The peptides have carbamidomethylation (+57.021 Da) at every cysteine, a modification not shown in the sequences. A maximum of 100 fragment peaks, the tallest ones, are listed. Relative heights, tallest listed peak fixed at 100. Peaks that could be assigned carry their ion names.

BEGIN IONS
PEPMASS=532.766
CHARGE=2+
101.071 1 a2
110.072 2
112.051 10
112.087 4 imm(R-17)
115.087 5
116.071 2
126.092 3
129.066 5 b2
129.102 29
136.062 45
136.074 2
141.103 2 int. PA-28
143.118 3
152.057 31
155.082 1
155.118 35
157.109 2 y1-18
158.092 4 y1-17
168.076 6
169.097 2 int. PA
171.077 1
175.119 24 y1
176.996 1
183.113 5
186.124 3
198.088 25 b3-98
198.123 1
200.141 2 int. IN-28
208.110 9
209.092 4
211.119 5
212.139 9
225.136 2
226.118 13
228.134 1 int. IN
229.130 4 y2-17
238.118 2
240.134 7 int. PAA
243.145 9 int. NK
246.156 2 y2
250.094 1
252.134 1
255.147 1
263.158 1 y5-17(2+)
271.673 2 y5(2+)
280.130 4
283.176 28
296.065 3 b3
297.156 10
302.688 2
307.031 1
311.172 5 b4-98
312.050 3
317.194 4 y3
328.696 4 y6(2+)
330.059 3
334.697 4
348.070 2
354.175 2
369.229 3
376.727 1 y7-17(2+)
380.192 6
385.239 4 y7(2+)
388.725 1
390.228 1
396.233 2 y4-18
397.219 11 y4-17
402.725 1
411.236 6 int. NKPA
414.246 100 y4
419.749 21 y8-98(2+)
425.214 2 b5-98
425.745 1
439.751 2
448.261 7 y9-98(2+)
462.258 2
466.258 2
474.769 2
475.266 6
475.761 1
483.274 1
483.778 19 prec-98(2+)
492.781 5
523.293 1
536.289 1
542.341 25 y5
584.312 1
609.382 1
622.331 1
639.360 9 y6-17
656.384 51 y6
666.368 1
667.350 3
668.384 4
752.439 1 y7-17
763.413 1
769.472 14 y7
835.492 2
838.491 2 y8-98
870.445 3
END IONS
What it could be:
#1 AGS[+79.9663]INKPAAR: almost certain, 99%
Elemental formula: C41H74N15O16P; Explained intensity: 53%; Cleavages seen: 8 of 9; Protein's organism: Neurospora crassa; Measured neutral mass: 1063.517 Da

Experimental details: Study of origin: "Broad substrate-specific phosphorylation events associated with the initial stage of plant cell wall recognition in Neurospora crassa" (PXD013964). The biological material was derived from Neurospora crassa. enzyme=trypsin. The spectra were recorded on Q Exactive.